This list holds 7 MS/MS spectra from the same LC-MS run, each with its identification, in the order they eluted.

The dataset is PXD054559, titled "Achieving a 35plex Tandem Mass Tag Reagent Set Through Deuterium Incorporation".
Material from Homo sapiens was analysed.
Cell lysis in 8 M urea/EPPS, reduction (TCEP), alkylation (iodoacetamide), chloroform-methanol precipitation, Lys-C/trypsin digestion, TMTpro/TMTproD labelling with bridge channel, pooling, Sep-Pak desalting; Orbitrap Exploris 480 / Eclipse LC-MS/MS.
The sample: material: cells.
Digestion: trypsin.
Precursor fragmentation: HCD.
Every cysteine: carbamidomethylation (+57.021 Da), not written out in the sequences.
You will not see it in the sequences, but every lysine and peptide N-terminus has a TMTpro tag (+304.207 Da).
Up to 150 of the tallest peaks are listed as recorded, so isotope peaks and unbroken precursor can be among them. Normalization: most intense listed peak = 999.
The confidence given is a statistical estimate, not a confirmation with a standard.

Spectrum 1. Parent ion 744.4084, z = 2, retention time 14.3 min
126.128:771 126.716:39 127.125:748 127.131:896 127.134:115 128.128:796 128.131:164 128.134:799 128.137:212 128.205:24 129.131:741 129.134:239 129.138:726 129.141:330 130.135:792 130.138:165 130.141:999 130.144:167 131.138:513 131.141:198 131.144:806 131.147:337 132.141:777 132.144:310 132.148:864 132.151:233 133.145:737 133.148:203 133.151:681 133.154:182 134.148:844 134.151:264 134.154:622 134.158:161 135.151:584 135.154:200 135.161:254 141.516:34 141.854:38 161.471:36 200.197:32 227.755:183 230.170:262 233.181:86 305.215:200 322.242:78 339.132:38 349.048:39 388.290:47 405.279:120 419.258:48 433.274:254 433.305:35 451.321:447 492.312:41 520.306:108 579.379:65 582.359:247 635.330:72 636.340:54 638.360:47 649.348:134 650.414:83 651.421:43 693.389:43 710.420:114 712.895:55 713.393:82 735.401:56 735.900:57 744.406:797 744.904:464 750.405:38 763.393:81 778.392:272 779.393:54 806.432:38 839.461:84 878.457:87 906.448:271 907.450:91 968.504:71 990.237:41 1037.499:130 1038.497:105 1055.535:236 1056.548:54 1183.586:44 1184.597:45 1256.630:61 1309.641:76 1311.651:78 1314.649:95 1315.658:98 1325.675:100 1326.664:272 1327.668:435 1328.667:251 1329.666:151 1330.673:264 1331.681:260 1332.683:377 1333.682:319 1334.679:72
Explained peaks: 451.321 y1, 582.359 y2, 710.420 y3, 839.461 y4, 968.504 y5, 1055.535 y6, 433.274 b1, 520.306 b2, 649.348 b3, 778.392 b4, 906.448 b5, 1037.499 b6, 693.389 y3-NH3, 405.279 a1, 492.312 a2, 878.457 a5, 735.401 p-H2O^2, 735.900 p-NH3^2, 744.406 p^2, 305.215 tag ion, 126.128 reporter, 127.125 reporter, 127.131 reporter, 127.134 reporter, 128.128 reporter, 128.131 reporter, 128.134 reporter, 128.137 reporter, 129.131 reporter, 129.134 reporter, 129.138 reporter, 129.141 reporter, 130.135 reporter, 130.138 reporter, 130.141 reporter, 130.144 reporter, 131.138 reporter, 131.141 reporter, 131.144 reporter, 131.147 reporter, 132.141 reporter, 132.144 reporter, 132.148 reporter, 132.151 reporter, 133.145 reporter, 133.148 reporter, 133.151 reporter, 133.154 reporter, 134.148 reporter, 134.151 reporter, 134.154 reporter, 134.158 reporter, 135.151 reporter, 135.154 reporter, 135.161 reporter, 744.904 p^2 isotope, 779.393 b4 isotope, 907.450 b5 isotope, 1038.497 b6 isotope, 1056.548 y6 isotope
Likeliest peptide: QSEEQMK
Certainty: 99%
Other contenders: none found
Mods: only the fixed ones; Molecular formula: C50[13C]14H108N12[15N]4O21S; Calculated mass: 1486.7947 Da; Mass error: +5.1 ppm; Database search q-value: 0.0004; Species: Homo sapiens

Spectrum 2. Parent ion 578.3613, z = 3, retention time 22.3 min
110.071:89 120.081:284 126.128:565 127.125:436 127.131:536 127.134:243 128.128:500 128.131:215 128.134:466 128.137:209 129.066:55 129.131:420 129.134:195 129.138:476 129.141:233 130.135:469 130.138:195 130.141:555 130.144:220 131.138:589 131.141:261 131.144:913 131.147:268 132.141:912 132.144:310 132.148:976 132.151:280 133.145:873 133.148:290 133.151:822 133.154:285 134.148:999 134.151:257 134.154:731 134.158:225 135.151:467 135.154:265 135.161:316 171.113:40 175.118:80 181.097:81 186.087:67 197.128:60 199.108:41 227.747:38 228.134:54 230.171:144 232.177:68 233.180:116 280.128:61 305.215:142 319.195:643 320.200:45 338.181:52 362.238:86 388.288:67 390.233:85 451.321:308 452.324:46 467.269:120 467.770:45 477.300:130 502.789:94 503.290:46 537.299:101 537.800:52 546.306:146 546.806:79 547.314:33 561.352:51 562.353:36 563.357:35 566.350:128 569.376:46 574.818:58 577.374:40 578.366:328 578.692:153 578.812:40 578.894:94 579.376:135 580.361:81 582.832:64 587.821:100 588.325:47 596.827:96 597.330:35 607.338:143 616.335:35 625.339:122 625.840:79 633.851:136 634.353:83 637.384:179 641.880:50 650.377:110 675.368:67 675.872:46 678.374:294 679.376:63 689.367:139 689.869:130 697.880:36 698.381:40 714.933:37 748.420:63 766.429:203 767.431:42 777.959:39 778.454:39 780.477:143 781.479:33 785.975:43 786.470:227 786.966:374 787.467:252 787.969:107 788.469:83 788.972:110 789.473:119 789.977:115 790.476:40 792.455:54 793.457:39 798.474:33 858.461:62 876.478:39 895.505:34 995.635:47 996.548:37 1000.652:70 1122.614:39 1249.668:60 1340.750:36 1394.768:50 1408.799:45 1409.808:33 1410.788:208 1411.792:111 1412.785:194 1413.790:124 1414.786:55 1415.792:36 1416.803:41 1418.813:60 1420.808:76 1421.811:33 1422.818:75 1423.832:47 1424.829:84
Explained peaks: 451.321 y1, 580.361 y2, 780.477 y4, 895.505 y5, 996.548 y6, 477.300 b3^2, 641.880 b6^2, 562.353 y2-H2O, 305.215 tag ion, 126.128 reporter, 127.125 reporter, 127.131 reporter, 127.134 reporter, 128.128 reporter, 128.131 reporter, 128.134 reporter, 128.137 reporter, 129.131 reporter, 129.134 reporter, 129.138 reporter, 129.141 reporter, 130.135 reporter, 130.138 reporter, 130.141 reporter, 130.144 reporter, 131.138 reporter, 131.141 reporter, 131.144 reporter, 131.147 reporter, 132.141 reporter, 132.144 reporter, 132.148 reporter, 132.151 reporter, 133.145 reporter, 133.148 reporter, 133.151 reporter, 133.154 reporter, 134.148 reporter, 134.151 reporter, 134.154 reporter, 134.158 reporter, 135.151 reporter, 135.154 reporter, 135.161 reporter, 452.324 y1 isotope, 781.479 y4 isotope
Likeliest peptide: KTDSIEK
Certainty: 90%
Other contenders: none found
Mods: only the fixed ones; Molecular formula: C58[13C]21H136N12[15N]6O23; Calculated mass: 1732.0552 Da; Mass error: +3.9 ppm; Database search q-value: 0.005; Species: Homo sapiens

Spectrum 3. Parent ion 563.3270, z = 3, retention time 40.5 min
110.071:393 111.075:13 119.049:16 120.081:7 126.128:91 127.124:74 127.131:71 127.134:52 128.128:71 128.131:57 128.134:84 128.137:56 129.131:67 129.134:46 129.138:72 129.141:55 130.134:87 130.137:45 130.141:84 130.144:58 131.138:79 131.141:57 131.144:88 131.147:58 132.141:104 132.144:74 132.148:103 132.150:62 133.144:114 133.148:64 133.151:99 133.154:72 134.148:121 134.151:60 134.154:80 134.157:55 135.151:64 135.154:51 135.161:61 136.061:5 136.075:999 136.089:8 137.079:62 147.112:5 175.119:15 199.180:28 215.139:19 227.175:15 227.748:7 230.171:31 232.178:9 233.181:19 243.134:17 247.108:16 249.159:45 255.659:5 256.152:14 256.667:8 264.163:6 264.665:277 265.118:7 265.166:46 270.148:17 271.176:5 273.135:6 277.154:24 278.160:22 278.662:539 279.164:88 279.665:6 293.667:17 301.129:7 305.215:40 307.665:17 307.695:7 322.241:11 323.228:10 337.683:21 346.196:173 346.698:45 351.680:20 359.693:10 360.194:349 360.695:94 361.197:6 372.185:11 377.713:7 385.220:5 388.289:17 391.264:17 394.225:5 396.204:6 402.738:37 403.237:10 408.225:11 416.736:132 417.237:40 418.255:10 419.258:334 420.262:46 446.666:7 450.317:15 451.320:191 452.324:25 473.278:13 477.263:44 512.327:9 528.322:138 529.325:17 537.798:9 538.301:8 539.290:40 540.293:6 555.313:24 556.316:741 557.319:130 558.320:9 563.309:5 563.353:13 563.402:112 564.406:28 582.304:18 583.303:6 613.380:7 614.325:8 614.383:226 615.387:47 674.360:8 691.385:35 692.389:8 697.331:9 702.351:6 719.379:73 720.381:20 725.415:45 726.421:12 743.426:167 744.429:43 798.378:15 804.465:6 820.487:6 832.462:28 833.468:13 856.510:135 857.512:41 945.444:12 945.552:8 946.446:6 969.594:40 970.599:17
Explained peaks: 451.320 y1, 614.383 y2, 307.695 y2^2, 743.426 y3, 856.510 y4, 969.594 y5, 419.258 b1, 556.316 b2, 278.662 b2^2, 719.379 b3, 360.194 b3^2, 832.462 b4, 416.736 b4^2, 945.552 b5, 473.278 b5^2, 537.798 b6^2, 725.415 y3-H2O, 539.290 b2-NH3, 270.148 b2-NH3^2, 702.351 b3-NH3, 351.680 b3-NH3^2, 408.225 b4-NH3^2, 391.264 a1, 528.322 a2, 691.385 a3, 804.465 a4, 199.180 int(LL-CO), 215.139 int(LE-CO), 227.175 int(LL), 243.134 int(LE), 249.159 int(YL-CO), 273.135 int(HY-CO), 277.154 int(YL), 301.129 int(HY), 110.071 H immonium, 136.075 Y immonium, 305.215 tag ion, 126.128 reporter, 127.124 reporter, 127.131 reporter, 127.134 reporter, 128.128 reporter, 128.131 reporter, 128.134 reporter, 128.137 reporter, 129.131 reporter, 129.134 reporter, 129.138 reporter, 129.141 reporter, 130.134 reporter, 130.137 reporter, 130.141 reporter, 130.144 reporter, 131.138 reporter, 131.141 reporter, 131.144 reporter, 131.147 reporter, 132.141 reporter, 132.144 reporter, 132.148 reporter, 132.150 reporter, 133.144 reporter, 133.148 reporter, 133.151 reporter, 133.154 reporter, 134.148 reporter, 134.151 reporter, 134.154 reporter, 134.157 reporter, 135.151 reporter, 135.154 reporter, 135.161 reporter, 111.075 H immonium isotope, 137.079 Y immonium isotope, 279.164 b2^2 isotope, 279.665 b2^2 2nd isotope, 360.695 b3^2 isotope, 361.197 b3^2 2nd isotope, 417.237 b4^2 isotope, 420.262 b1 isotope, 452.324 y1 isotope, 529.325 a2 isotope, 538.301 b6^2 isotope, 540.293 b2-NH3 isotope, 557.319 b2 isotope, 558.320 b2 2nd isotope, 615.387 y2 isotope, 692.389 a3 isotope, 720.381 b3 isotope, 726.421 y3-H2O isotope, 744.429 y3 isotope, 833.468 b4 isotope, 857.512 y4 isotope, 970.599 y5 isotope
Likeliest peptide: NHYLLEYK
Certainty: 99%
Other contenders: none found
Mods: only the fixed ones; Molecular formula: C67[13C]14H124N14[15N]4O20; Calculated mass: 1686.9590 Da; Mass error: +0.1 ppm; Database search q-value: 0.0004; Species: Homo sapiens

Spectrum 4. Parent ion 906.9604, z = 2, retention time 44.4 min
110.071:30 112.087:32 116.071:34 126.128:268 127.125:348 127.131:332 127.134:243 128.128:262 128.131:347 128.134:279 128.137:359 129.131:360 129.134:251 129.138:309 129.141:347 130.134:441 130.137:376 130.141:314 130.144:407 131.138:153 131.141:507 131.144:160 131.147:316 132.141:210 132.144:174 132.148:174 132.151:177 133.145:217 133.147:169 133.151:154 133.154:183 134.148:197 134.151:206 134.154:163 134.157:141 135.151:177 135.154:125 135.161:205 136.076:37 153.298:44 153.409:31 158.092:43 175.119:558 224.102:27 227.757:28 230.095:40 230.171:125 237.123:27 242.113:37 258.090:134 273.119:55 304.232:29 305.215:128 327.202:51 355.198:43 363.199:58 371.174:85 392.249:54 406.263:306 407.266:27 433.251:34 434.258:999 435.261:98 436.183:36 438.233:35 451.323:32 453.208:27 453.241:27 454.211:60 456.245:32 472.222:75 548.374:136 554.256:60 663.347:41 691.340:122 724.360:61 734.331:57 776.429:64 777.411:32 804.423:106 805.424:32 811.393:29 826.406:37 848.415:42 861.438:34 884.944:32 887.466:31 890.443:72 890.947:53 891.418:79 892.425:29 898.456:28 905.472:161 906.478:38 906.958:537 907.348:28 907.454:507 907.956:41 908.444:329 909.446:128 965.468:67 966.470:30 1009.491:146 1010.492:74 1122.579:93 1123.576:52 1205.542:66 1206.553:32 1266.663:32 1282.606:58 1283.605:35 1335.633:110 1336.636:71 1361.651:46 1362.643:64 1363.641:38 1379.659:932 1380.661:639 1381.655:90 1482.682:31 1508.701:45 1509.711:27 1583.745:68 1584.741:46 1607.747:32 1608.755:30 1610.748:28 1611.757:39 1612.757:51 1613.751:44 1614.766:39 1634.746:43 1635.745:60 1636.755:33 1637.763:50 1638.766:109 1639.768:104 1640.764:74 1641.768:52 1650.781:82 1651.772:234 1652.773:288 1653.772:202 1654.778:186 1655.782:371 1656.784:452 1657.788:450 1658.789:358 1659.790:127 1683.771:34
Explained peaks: 175.119 y1, 453.208 y3, 554.256 y4, 724.360 y6, 811.393 y7, 1009.491 y9, 1122.579 y10, 1282.606 y11, 1379.659 y12, 434.258 b1, 691.340 b3, 804.423 b4, 158.092 y1-NH3, 273.119 y2-NH3, 436.183 y3-NH3, 890.443 y8-H2O, 891.418 y8-NH3, 1361.651 y12-H2O, 1362.643 y12-NH3, 887.466 b5-H2O, 406.263 a1, 663.347 a3, 776.429 a4, 906.958 p^2, 224.102 int(PSG-H2O), 230.095 int(PC-CO), 242.113 int(PSG), 258.090 int(PC), 355.198 int(PSGI), 371.174 int(PCI), 456.245 int(PSGIT), 472.222 int(PCIT), 112.087 R-NH3 immonium, 136.076 Y immonium, 305.215 tag ion, 126.128 reporter, 127.125 reporter, 127.131 reporter, 127.134 reporter, 128.128 reporter, 128.131 reporter, 128.134 reporter, 128.137 reporter, 129.131 reporter, 129.134 reporter, 129.138 reporter, 129.141 reporter, 130.134 reporter, 130.137 reporter, 130.141 reporter, 130.144 reporter, 131.138 reporter, 131.141 reporter, 131.144 reporter, 131.147 reporter, 132.141 reporter, 132.144 reporter, 132.148 reporter, 132.151 reporter, 133.145 reporter, 133.147 reporter, 133.151 reporter, 133.154 reporter, 134.148 reporter, 134.151 reporter, 134.154 reporter, 134.157 reporter, 135.151 reporter, 135.154 reporter, 135.161 reporter, 407.266 a1 isotope, 435.261 b1 isotope, 805.424 b4 isotope, 892.425 y8-NH3 isotope, 907.454 p^2 isotope, 907.956 p^2 2nd isotope, 1010.492 y9 isotope, 1123.576 y10 isotope, 1283.605 y11 isotope, 1363.641 y12-NH3 isotope, 1380.661 y12 isotope, 1381.655 y12 2nd isotope
Likeliest peptide: EPCITPSGITYDR
Certainty: 99%
Other contenders: none found
Mods: only the fixed ones; Molecular formula: C72[13C]7H126N18[15N]2O26S; Calculated mass: 1811.9048 Da; Mass error: +0.8 ppm; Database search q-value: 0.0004; Species: Homo sapiens

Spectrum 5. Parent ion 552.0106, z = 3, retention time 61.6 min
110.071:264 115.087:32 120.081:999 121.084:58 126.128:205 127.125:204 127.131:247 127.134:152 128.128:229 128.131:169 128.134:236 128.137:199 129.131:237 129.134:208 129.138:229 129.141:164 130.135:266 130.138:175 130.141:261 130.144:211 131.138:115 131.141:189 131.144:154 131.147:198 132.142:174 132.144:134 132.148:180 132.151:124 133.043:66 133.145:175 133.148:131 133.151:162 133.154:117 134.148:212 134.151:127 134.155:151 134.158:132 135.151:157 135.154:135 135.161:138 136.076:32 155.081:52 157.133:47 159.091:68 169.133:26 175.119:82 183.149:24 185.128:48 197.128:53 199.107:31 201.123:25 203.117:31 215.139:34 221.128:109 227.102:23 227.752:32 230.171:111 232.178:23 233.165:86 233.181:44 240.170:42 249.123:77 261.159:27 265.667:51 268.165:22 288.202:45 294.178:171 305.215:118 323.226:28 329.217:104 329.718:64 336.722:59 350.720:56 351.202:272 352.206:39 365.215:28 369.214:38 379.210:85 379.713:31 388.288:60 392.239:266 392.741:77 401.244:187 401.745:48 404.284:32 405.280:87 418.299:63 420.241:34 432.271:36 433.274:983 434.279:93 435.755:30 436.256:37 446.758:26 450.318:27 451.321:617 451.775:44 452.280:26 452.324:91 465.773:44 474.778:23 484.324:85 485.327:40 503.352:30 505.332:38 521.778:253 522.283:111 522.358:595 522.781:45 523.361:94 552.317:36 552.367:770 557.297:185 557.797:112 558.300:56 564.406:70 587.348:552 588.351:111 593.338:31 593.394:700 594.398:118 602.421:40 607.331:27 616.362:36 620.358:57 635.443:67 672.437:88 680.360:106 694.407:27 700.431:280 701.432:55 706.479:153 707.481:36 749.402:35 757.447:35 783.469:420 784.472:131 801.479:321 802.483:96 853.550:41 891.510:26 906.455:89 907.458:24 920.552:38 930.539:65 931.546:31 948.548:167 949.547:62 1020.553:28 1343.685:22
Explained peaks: 451.321 y1, 522.358 y2, 593.394 y3, 706.479 y4, 853.550 y5, 433.274 b1, 587.348 b3, 700.431 b4, 801.479 b5, 948.548 b6, 505.332 y2-NH3, 783.469 b5-H2O, 930.539 b6-H2O, 405.280 a1, 672.437 a4, 920.552 a6, 155.081 int(PG), 157.133 int(IA-CO), 185.128 int(IA), 197.128 int(IT-H2O), 215.139 int(IT), 221.128 int(TF-CO), 233.165 int(FI-CO), 249.123 int(TF), 261.159 int(FI), 268.165 int(PGI), 369.214 int(PGIT), 120.081 F immonium, 305.215 tag ion, 126.128 reporter, 127.125 reporter, 127.131 reporter, 127.134 reporter, 128.128 reporter, 128.131 reporter, 128.134 reporter, 128.137 reporter, 129.131 reporter, 129.134 reporter, 129.138 reporter, 129.141 reporter, 130.135 reporter, 130.138 reporter, 130.141 reporter, 130.144 reporter, 131.138 reporter, 131.141 reporter, 131.144 reporter, 131.147 reporter, 132.142 reporter, 132.144 reporter, 132.148 reporter, 132.151 reporter, 133.145 reporter, 133.148 reporter, 133.151 reporter, 133.154 reporter, 134.148 reporter, 134.151 reporter, 134.155 reporter, 134.158 reporter, 135.151 reporter, 135.154 reporter, 135.161 reporter, 121.084 F immonium isotope, 434.279 b1 isotope, 452.324 y1 isotope, 523.361 y2 isotope, 588.351 b3 isotope, 594.398 y3 isotope, 701.432 b4 isotope, 707.481 y4 isotope, 784.472 b5-H2O isotope, 802.483 b5 isotope, 931.546 b6-H2O isotope, 949.547 b6 isotope
Likeliest peptide: QPGITFIAAK
Certainty: 99%
Other contenders: none found
Mods: only the fixed ones; Molecular formula: C65[13C]14H130N14[15N]4O19; Calculated mass: 1653.0111 Da; Mass error: -0.7 ppm; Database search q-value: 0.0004; Species: Homo sapiens

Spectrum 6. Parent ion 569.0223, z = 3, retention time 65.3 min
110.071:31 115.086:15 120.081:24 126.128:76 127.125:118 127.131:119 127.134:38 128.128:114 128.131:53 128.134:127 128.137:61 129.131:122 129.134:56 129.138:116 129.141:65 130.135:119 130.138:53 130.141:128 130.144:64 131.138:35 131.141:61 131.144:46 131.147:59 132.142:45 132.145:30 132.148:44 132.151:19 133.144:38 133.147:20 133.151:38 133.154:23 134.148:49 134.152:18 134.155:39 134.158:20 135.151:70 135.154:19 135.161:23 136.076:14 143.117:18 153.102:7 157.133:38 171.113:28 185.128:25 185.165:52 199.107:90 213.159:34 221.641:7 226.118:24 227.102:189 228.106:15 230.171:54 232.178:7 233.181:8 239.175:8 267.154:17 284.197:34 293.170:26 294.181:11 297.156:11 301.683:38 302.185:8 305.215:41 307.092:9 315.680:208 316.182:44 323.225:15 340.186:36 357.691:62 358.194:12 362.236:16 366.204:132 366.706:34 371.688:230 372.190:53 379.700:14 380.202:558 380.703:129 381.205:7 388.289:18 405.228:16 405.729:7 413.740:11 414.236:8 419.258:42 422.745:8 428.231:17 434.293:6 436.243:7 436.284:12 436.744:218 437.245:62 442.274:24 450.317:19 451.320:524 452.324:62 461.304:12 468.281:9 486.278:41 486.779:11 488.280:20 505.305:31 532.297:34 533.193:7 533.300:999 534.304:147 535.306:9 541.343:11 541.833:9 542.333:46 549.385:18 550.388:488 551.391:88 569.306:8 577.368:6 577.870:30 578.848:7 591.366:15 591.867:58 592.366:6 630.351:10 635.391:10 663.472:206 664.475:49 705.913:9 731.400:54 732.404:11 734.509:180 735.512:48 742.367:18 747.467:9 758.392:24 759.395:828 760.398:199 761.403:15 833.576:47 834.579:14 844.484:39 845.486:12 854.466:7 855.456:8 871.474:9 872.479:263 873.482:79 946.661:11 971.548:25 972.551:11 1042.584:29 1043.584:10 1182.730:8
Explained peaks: 451.320 y1, 550.388 y2, 663.472 y3, 734.509 y4, 833.576 y5, 946.661 y6, 362.236 b1, 419.258 b2, 533.300 b3, 630.351 b4, 759.395 b5, 872.479 b6, 971.548 b7, 1042.584 b8, 434.293 y1-NH3, 635.391 y9-NH3^2, 742.367 b5-NH3, 854.466 b6-H2O, 855.456 b6-NH3, 505.305 a3, 731.400 a5, 844.484 a6, 143.117 int(VA-CO), 157.133 int(AL-CO), 171.113 int(VA), 185.128 int(AL), 185.165 int(LV-CO), 199.107 int(PE-CO), 213.159 int(LV), 227.102 int(PE), 284.197 int(LVA), 340.186 int(PEL), 305.215 tag ion, 126.128 reporter, 127.125 reporter, 127.131 reporter, 127.134 reporter, 128.128 reporter, 128.131 reporter, 128.134 reporter, 128.137 reporter, 129.131 reporter, 129.134 reporter, 129.138 reporter, 129.141 reporter, 130.135 reporter, 130.138 reporter, 130.141 reporter, 130.144 reporter, 131.138 reporter, 131.141 reporter, 131.144 reporter, 131.147 reporter, 132.142 reporter, 132.145 reporter, 132.148 reporter, 132.151 reporter, 133.144 reporter, 133.147 reporter, 133.151 reporter, 133.154 reporter, 134.148 reporter, 134.152 reporter, 134.155 reporter, 134.158 reporter, 135.151 reporter, 135.154 reporter, 135.161 reporter, 228.106 int(PE) isotope, 452.324 y1 isotope, 534.304 b3 isotope, 535.306 b3 2nd isotope, 551.391 y2 isotope, 664.475 y3 isotope, 732.404 a5 isotope, 735.512 y4 isotope, 760.398 b5 isotope, 761.403 b5 2nd isotope, 834.579 y5 isotope, 845.486 a6 isotope, 873.482 b6 isotope, 972.551 b7 isotope, 1043.584 b8 isotope
Likeliest peptide: GGNPELVALVK
Certainty: 99%
Other contenders: none found
Mods: only the fixed ones; Molecular formula: C65[13C]14H135N15[15N]4O21; Calculated mass: 1704.0431 Da; Mass error: +1.2 ppm; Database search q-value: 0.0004; Species: Homo sapiens

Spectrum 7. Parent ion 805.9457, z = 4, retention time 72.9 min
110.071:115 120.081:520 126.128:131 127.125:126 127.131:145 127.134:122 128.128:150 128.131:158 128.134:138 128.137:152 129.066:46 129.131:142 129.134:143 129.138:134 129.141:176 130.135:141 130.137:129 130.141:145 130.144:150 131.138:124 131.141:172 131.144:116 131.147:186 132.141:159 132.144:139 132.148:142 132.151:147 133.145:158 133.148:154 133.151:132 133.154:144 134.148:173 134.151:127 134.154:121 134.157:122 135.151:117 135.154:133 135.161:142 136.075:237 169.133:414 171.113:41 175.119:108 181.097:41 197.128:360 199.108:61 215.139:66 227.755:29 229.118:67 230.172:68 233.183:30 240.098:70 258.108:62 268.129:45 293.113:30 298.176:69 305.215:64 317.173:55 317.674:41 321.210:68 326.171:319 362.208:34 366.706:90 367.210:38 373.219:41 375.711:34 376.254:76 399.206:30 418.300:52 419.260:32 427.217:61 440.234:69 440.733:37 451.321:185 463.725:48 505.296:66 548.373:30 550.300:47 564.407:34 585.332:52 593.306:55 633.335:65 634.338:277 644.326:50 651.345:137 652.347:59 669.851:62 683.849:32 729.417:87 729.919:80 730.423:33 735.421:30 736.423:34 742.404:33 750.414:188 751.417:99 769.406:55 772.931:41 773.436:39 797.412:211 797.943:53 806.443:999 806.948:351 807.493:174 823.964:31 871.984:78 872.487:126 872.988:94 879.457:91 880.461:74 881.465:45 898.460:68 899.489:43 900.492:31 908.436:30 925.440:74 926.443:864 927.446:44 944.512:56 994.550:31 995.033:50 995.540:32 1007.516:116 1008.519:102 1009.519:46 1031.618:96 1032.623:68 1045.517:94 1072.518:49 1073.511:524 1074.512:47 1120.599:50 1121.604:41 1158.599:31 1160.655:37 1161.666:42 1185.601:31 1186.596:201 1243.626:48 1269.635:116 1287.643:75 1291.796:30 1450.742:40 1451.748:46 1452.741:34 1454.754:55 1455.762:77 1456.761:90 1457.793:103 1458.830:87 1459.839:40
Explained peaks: 175.119 y1, 373.219 y3, 1031.618 y6, 1160.655 y7, 729.417 y10^2, 772.931 y11^2, 871.984 y13^2, 419.260 b1, 550.300 b2, 651.345 b3, 750.414 b4, 879.457 b5, 1007.516 b6, 1120.599 b7, 633.335 b3-H2O, 305.215 tag ion, 126.128 reporter, 127.125 reporter, 127.131 reporter, 127.134 reporter, 128.128 reporter, 128.131 reporter, 128.134 reporter, 128.137 reporter, 129.131 reporter, 129.134 reporter, 129.138 reporter, 129.141 reporter, 130.135 reporter, 130.137 reporter, 130.141 reporter, 130.144 reporter, 131.138 reporter, 131.141 reporter, 131.144 reporter, 131.147 reporter, 132.141 reporter, 132.144 reporter, 132.148 reporter, 132.151 reporter, 133.145 reporter, 133.148 reporter, 133.151 reporter, 133.154 reporter, 134.148 reporter, 134.151 reporter, 134.154 reporter, 134.157 reporter, 135.151 reporter, 135.154 reporter, 135.161 reporter, 652.347 b3 isotope, 729.919 y10^2 isotope, 730.423 y10^2 2nd isotope, 751.417 b4 isotope, 773.436 y11^2 isotope, 872.487 y13^2 isotope, 872.988 y13^2 2nd isotope, 880.461 b5 isotope, 881.465 b5 2nd isotope, 1008.519 b6 isotope, 1009.519 b6 2nd isotope, 1032.623 y6 isotope, 1121.604 b7 isotope, 1161.666 y7 isotope
Likeliest peptide: NMTVEQLLTGSPTSPTVEPEKPTR
Certainty: 90%
Other contenders: none found
Mods: only the fixed ones; Molecular formula: C127[13C]14H236N32[15N]4O46S; Calculated mass: 3219.7306 Da; Mass error: +7.2 ppm; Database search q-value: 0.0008; Species: Homo sapiens